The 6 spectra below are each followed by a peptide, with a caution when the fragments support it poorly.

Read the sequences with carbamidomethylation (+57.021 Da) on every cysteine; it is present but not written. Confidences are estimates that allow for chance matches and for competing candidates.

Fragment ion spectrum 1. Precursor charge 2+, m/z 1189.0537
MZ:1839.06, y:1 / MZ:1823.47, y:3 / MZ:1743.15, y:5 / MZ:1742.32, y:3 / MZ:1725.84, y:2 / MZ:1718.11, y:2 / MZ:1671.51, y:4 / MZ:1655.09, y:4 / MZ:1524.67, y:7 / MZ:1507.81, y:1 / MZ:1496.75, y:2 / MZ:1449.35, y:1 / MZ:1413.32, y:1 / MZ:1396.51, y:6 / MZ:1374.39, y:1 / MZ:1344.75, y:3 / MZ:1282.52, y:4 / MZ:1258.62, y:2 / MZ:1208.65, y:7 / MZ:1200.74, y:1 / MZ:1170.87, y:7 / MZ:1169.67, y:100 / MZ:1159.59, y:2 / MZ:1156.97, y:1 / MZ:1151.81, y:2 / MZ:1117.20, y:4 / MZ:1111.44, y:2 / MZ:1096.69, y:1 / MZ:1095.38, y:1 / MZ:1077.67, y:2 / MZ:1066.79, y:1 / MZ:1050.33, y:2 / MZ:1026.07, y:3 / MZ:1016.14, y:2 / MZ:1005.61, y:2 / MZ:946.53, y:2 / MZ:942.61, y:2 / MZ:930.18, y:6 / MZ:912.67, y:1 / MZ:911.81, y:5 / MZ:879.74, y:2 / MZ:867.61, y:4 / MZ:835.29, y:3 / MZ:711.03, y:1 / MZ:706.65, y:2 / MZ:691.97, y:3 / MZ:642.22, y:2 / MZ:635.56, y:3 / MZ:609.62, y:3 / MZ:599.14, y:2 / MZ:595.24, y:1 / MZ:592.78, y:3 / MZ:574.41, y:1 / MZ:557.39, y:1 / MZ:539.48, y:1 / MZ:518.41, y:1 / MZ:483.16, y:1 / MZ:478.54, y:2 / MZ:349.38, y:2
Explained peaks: 1169.67 is y11, 1282.52 is y12 +I, 1396.51 is y13 +N, 1524.67 is y14 +Q, 1208.65 is b11, 835.29 is b8-H2O, 1077.67 is b10-H2O
Proposed peptides: {"[Acetyl]-DSGSFVAFQNIP[Oxidation]GSELMSSFAK": "less likely, 20%", "[Acetyl]-DSGSFVAFQNIPGSELM[Oxidation]SSFAK": "less likely, 15%"}
These differ only in where the modification sits.
Measured neutral mass: 2376.093 Da

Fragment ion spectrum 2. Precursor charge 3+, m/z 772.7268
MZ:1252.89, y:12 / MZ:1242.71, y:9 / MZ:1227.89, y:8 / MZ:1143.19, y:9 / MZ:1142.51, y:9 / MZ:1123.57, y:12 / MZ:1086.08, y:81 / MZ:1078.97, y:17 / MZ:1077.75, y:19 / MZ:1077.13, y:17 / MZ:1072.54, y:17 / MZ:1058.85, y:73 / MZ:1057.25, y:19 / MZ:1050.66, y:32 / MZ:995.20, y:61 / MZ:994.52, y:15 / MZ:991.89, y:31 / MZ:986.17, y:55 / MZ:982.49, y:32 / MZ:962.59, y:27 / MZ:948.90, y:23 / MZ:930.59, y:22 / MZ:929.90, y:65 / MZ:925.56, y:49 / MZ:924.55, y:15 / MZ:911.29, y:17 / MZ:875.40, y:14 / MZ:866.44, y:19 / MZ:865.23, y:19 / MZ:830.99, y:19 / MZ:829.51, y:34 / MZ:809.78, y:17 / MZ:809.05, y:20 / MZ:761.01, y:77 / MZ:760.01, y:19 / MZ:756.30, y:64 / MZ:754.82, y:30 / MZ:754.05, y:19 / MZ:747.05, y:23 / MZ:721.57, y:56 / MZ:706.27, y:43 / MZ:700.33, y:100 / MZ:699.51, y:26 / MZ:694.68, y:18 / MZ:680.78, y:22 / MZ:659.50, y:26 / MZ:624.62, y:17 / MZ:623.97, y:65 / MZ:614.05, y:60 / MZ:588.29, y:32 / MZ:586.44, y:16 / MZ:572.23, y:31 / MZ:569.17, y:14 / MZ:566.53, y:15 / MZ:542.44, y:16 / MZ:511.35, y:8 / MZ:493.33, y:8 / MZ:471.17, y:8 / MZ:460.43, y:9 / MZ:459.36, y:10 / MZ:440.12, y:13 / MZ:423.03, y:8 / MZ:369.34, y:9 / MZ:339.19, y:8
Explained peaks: 459.36 is y4, 588.29 is y5 +E, 659.50 is y6 +A, 875.40 is y8 +SE, 962.59 is y9 +S, 623.97 is y11++ +RQ, 680.78 is y12++ +L, 809.05 is y14++ +Q[Deamidated]Q, 994.52 is y17++ +EEL, 1058.85 is y18++ +Q, 706.27 is y18+++, 614.05 is b10++, 721.57 is b12++ +QS, 865.23 is b15++ +SEA, 986.17 is b17++ +EI, 829.51 is b7 or b14++, 929.90 is b16++ or y16++
Proposed peptides: {"SIQEELQ[Deamidated]QLRQSSEAEIQAK": "less likely, 35%", "SIQEELQQ[Deamidated]LRQSSEAEIQAK": "less likely, 35%", "SIQEELQQLRQ[Deamidated]SSEAEIQAK": "less likely, 25%"}
These differ only in where the modification sits.
Measured neutral mass: 2315.159 Da

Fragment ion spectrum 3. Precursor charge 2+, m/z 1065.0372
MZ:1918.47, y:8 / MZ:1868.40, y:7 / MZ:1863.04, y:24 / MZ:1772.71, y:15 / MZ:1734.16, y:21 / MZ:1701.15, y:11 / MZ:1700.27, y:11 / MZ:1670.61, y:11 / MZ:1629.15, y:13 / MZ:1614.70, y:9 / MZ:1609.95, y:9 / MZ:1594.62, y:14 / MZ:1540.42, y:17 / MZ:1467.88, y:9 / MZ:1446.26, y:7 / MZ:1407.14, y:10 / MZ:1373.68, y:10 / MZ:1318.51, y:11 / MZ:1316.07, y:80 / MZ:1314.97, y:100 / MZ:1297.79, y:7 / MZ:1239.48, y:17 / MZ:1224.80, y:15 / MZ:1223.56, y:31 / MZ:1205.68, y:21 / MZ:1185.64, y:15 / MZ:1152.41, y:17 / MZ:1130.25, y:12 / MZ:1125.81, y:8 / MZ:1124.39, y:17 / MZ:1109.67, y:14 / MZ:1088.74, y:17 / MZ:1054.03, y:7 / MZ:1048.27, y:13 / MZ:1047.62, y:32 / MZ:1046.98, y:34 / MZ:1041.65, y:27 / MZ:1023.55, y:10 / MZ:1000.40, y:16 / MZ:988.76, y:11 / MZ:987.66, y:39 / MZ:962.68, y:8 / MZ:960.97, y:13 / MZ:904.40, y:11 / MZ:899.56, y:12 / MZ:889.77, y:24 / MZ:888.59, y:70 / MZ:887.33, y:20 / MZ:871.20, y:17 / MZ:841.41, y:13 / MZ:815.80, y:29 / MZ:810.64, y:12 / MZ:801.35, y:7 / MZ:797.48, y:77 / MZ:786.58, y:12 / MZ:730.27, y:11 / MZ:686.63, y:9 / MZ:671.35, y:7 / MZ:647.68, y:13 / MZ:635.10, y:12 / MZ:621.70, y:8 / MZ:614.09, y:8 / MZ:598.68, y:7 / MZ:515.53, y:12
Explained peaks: 515.53 is y4, 888.59 is y7 +PYL, 987.66 is y8 +V, 1088.74 is y9 +T, 1314.97 is y11 +PE, 786.58 is y13++ +EQ, 1863.04 is y16 +YAG, 1041.65 is b9, 1614.70 is b14, 1297.79 is y11-NH3, 797.48 is b7-H2O, 1023.55 is b9-H2O, 1223.56 is b11-H2O, 889.77 is y7 13C, 988.76 is y8 13C, 1316.07 is y11 13C
Proposed peptides: {"[Acetyl]-HSYAGEQPETVPYLLLNR": "more likely than not, 80%"}
Measured neutral mass: 2128.060 Da

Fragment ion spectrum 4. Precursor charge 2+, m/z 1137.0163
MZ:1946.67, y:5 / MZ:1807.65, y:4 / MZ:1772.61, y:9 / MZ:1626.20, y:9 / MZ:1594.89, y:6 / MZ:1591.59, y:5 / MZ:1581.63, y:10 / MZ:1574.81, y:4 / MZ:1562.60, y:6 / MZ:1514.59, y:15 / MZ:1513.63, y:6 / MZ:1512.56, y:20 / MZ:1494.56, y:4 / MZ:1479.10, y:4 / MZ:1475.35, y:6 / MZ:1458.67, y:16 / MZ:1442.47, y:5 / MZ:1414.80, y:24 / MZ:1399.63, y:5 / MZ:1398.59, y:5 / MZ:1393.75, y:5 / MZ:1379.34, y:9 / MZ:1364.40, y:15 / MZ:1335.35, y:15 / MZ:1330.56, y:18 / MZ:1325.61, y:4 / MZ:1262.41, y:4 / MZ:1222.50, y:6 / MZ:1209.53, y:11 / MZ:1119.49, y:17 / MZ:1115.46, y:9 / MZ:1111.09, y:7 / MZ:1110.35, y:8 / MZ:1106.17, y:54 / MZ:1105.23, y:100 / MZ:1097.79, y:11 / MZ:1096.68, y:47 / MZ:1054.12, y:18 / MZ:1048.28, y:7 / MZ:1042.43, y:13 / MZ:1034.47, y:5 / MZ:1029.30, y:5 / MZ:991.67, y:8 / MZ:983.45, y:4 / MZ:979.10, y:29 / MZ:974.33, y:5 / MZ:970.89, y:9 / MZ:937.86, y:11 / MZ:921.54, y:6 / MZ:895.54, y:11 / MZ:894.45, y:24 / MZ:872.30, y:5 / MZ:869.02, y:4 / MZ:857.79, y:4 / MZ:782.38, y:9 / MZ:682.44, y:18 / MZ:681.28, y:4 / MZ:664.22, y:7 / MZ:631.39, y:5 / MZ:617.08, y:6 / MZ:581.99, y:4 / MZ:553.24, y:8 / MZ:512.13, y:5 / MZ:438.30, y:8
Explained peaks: 438.30 is y3 +YKK, 553.24 is y4 +D, 682.44 is y5 +E, 894.45 is y7 +LV, 1398.59 is y11, 1512.56 is y12 +N, 921.54 is y15++ +SEL, 979.10 is y16++ +N[Deamidated], 1379.34 is b12, 1591.59 is b14 +LV, 664.22 is y5-H2O, 1494.56 is y12-H2O, 869.02 is y14-H2O++, 631.39 is b6-NH3, 1574.81 is b14-NH3, 1807.65 is a16, 1119.49 is b10-NH3 or y9-H2O, 895.54 is y7 13C, 1399.63 is y11 13C, 1513.63 is y12 13C
Proposed peptides: {"TSQN[Deamidated]SELNNM[Oxidation]QDLVEDYKK": "more likely than not, 75%", "TSQ[Deamidated]NSELNNM[Oxidation]QDLVEDYKK": "less likely, 10%"}
These differ only in where the modification sits.
Measured neutral mass: 2272.018 Da

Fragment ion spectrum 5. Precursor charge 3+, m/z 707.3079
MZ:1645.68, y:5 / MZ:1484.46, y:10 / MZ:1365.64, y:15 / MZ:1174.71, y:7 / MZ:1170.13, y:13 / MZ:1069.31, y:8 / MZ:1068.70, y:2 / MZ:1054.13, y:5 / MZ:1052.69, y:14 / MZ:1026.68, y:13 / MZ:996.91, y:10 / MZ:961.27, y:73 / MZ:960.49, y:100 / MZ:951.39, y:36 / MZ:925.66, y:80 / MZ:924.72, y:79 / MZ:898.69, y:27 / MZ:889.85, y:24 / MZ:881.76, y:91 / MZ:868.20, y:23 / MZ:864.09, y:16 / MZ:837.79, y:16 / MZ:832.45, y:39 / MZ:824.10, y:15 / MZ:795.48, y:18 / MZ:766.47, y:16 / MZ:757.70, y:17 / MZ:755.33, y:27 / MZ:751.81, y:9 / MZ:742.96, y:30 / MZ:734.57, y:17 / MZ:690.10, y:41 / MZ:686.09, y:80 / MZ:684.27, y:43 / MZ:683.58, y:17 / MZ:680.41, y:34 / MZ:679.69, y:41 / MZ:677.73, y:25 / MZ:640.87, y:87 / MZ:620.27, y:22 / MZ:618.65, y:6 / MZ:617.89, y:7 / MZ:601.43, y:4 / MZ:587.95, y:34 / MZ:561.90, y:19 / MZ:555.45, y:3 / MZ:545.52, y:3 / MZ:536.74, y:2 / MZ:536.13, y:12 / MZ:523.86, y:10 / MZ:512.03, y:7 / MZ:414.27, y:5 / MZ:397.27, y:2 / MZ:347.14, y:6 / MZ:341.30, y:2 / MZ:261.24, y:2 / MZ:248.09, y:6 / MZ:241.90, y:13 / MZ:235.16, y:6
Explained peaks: 951.39 is y7, 1052.69 is y8 +T, 1365.64 is y11 +PTD, 683.58 is y11++, 751.81 is y12++ +H, 837.79 is y14++ +GD, 881.76 is y15++ +S, 587.95 is y15+++, 924.72 is y16++ +S, 960.49 is y17++ +A, 640.87 is y17+++, 755.33 is b8, 742.96 is y12-H2O++, 677.73 is y18-H2O+++
Proposed peptides: {"AEASSGDHPTDTE[Methyl]M[Oxidation]KEEQK": "less likely, 10%", "AEASSGDHPTDTEM[Oxidation]KE[Methyl]EQK": "less likely, 10%", "AEASSGDHPTDTEM[Oxidation]KEE[Methyl]QK": "less likely, 10%"}
These differ only in where the modification sits.
Measured neutral mass: 2118.902 Da

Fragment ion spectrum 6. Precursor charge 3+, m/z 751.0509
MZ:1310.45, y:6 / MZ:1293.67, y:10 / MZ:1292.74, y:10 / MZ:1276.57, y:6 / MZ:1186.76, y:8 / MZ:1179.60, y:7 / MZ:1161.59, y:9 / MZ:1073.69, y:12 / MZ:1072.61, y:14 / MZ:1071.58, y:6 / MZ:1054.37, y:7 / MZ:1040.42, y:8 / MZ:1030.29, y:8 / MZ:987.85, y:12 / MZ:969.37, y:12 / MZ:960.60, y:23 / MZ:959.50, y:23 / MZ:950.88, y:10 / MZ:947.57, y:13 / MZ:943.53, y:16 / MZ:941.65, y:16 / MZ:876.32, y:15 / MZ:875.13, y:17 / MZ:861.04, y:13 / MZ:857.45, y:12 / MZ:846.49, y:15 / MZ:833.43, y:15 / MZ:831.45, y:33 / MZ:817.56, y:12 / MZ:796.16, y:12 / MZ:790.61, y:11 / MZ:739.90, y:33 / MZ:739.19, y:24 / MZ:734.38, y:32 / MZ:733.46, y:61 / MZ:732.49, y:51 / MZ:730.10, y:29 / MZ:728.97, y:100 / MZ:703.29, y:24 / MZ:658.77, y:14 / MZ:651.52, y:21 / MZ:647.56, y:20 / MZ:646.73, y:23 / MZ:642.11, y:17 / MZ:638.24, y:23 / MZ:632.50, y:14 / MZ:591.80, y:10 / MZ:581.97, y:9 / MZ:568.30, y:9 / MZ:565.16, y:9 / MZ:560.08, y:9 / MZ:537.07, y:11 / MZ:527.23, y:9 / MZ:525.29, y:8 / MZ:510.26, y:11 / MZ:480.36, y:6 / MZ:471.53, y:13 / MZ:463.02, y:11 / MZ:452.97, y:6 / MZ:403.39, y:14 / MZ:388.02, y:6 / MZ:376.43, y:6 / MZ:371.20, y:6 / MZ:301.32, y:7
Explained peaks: 732.49 is y6, 831.45 is y7 +V, 959.50 is y8 +Q, 480.36 is y8++, 1072.61 is y9 +L, 537.07 is y9++, 371.20 is b3 +EKI, 790.61 is b6 +W[Trp->Kynurenin]TQ, 1179.60 is b9 +EM[Oxidation]L, 1292.74 is b10 +L, 646.73 is b10++, 817.56 is b13++ +QVN, 875.13 is b14++ +D, 1161.59 is b9-H2O, 1030.29 is b17-H2O++, 1073.69 is y9 13C, 1293.67 is b10 13C
Proposed peptides: {"EKIW[Trp->Kynurenin]TQEM[Oxidation]LLQVNDQSLR": "less likely, 35%"}
Measured neutral mass: 2250.131 Da

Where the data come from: Source species: Homo sapiens. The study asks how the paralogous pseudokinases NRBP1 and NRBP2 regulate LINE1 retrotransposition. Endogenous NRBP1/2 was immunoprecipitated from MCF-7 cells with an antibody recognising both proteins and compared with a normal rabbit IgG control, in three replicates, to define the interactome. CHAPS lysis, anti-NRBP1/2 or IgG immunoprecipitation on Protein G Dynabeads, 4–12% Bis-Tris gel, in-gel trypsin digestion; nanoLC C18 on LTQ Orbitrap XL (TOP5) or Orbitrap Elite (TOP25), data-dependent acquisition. Cleaved with trypsin. Fragment m/z values are accurate only to about 0.5.